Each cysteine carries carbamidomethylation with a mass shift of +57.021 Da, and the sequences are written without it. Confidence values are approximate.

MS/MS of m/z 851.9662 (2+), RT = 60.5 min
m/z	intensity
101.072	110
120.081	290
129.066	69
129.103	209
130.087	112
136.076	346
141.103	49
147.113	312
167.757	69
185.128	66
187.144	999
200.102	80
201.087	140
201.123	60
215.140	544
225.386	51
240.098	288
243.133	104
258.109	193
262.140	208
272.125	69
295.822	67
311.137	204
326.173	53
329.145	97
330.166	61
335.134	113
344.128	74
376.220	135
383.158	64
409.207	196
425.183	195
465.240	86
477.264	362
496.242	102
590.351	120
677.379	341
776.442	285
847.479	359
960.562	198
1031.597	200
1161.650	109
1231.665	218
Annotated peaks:
101.072,imm Q
129.103,y1-H2O
130.087,y1-NH3
147.113,y1
185.128,int. AL
187.144,a2
200.102,int. QA
201.087,int. AE
201.123,y2-NH3
215.140,b2
240.098,int. EQ-H2O
243.133,int. LE
258.109,int. EQ
272.125,int. AEA
326.173,b3-H2O
329.145,int. EQA
376.220,y4
477.264,y5
590.351,y6
677.379,y7
776.442,y8
847.479,y9
960.562,y10
1031.597,y11
1231.665,y13
Best candidate: TLEQAEALAVSLTGTAK (very strong, 99%)
Chemical formula: C73H127N19O27
Calculated mass: 1701.9149 Da
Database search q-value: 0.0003
Protein match: thymidine phosphorylase (pdp, S6A0K3)
Residues whose order the peaks leave open: T1-L2, E3-Q4, A5-E6, G14-A16

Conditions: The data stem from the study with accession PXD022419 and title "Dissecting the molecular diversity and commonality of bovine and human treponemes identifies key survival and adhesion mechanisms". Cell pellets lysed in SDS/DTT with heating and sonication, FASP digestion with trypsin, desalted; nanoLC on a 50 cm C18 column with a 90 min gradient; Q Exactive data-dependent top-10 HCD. Experimental condition: organism: Treponema pedis; material: cell pellet. The protease used was trypsin. What were the spectra measured on? Q Exactive.